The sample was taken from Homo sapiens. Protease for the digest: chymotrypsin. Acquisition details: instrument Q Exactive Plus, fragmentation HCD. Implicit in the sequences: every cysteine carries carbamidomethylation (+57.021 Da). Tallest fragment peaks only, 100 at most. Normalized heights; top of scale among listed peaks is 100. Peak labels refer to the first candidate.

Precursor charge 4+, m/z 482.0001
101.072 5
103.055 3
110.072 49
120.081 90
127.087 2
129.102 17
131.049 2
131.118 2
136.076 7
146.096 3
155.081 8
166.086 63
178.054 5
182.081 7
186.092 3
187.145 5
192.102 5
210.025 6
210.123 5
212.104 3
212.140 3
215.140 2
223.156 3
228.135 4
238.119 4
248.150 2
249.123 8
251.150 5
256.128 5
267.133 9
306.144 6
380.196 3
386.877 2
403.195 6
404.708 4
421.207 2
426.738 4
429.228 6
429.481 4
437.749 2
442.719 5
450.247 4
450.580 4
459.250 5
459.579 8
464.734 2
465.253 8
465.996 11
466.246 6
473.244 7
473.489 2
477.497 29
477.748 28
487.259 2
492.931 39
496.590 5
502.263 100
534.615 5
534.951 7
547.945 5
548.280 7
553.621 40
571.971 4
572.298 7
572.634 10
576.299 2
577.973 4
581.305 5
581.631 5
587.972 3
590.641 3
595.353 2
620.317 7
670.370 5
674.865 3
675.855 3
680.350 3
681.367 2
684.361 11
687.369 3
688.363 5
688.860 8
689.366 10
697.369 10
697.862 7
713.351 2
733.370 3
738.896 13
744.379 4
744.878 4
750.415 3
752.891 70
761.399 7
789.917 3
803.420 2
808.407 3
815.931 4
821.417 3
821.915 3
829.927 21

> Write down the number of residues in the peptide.
Length: 16 residues.

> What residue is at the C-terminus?
That is phenylalanine (F).

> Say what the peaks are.
101.072: imm(Q), 110.072: imm(H), 120.081: imm(F), 127.087: int. PG-CO, 155.081: int. PG, 166.086: y(1)+, 238.119: int. PGT-H2O, 248.150: b(2)-H2O+, 249.123: y(2)-H2O+, 256.128: int. PGT, 267.133: y(2)+, 306.144: y(3)-H2O+, 386.877: b(9)+++, 403.195: y(4)-H2O+, 404.708: b(6)++, 421.207: y(4)+, 459.579: b(11)+++, 477.497: p-H2O++++, 477.748: p-NH3++++, 502.263: b(12)+++, 534.615: b(13)+++, 534.951: b(13)+++ 13C, 553.621: b(14)+++, 680.350: b(5)+, 688.860: b(11)++, 689.366: b(11)++ 13C, 744.379: b(12)-NH3++, 744.878: b(12)-NH3++ 13C, 752.891: b(12)++, 808.407: b(6)+, 821.417: b(14)-NH3++, 821.915: y(14)-NH3++, 829.927: b(14)++

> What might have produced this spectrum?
{"HKEREQPPRFAQPGTF": 0.98}

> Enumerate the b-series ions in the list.
b5, b6, b9, b11, b12, b13 and b14.

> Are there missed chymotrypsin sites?
1 in total, after F10.

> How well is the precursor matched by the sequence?
m/z (calc) = 481.9999; error = +0.5 ppm.